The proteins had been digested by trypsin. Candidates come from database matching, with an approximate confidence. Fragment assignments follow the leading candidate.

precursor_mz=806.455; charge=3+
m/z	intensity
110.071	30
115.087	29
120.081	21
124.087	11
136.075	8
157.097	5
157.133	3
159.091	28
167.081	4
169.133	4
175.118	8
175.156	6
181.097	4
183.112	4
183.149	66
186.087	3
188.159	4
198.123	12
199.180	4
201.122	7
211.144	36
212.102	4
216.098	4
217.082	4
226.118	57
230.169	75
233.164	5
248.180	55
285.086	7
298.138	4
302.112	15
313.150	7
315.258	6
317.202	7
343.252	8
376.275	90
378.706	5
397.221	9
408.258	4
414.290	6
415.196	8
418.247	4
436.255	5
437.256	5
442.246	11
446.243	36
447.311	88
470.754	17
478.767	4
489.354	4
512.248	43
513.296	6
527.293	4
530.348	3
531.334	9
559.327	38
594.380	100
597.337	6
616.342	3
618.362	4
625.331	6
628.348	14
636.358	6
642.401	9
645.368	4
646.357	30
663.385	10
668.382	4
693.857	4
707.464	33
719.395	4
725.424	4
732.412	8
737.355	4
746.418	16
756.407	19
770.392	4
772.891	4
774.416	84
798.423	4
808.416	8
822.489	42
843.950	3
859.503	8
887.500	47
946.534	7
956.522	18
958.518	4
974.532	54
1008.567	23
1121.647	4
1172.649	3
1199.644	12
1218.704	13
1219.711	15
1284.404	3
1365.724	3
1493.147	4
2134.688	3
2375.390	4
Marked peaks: 376.275 -> y1, 447.311 -> y2, 594.380 -> y3, 707.464 -> y4, 822.489 -> y5, 1008.567 -> y6, 1121.647 -> y7, 1218.704 -> y8, 317.202 -> b1, 446.243 -> b2, 559.327 -> b3, 646.357 -> b4, 774.416 -> b5, 887.500 -> b6, 974.532 -> b7, 1199.644 -> b9, 628.348 -> b4-H2O, 756.407 -> b5-H2O, 956.522 -> b7-H2O, 418.247 -> a2, 531.334 -> a3, 618.362 -> a4, 746.418 -> a5, 859.503 -> a6, 946.534 -> a7, 183.112 -> int LS-H2O, 183.149 -> int PL-CO, 198.123 -> int PQ-CO, 201.122 -> int LS, 211.144 -> int PL, 216.098 -> int SQ, 226.118 -> int PQ, 302.112 -> int WD, 313.150 -> int SPQ, 397.221 -> int PLW, 415.196 -> int LWD, 436.255 -> int PQPL, 512.248 -> int PLWD, 625.331 -> int PLWDI, 737.355 -> int PQPLWD, 120.081 -> imm F, 159.091 -> imm W, 230.169 -> tag ion, 1219.711 -> y8 isotope
Likeliest peptide: [+229.1629]-SELSQLSPQPLWDIFAK[+229.1629]
ID confidence: very high, 99%
Formula: C107[13C]8H179N23[15N]2O31 | Calculated mass: 2416.3408 Da | Bond coverage: 15 of 16 | Precursor neutral mass: 2416.343 Da | Order taken from the database: P8-Q9